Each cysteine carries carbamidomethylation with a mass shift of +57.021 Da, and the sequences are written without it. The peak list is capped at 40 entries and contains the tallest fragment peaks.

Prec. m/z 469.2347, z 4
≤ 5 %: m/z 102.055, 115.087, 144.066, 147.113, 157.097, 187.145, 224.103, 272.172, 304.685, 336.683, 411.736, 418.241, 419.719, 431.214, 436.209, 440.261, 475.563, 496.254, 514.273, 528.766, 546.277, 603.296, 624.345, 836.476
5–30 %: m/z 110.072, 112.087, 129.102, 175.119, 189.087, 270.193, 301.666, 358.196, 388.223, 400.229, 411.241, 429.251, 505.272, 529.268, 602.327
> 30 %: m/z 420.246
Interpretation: none found

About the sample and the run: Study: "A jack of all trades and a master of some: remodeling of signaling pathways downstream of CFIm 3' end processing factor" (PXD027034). Sample species: Homo sapiens. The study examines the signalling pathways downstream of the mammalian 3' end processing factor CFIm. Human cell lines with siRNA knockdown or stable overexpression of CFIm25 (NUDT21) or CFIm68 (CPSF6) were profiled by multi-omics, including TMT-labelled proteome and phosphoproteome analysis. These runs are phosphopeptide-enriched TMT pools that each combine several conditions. Sample details: material: cultured cells (cell line). Recorded on Q Exactive HF.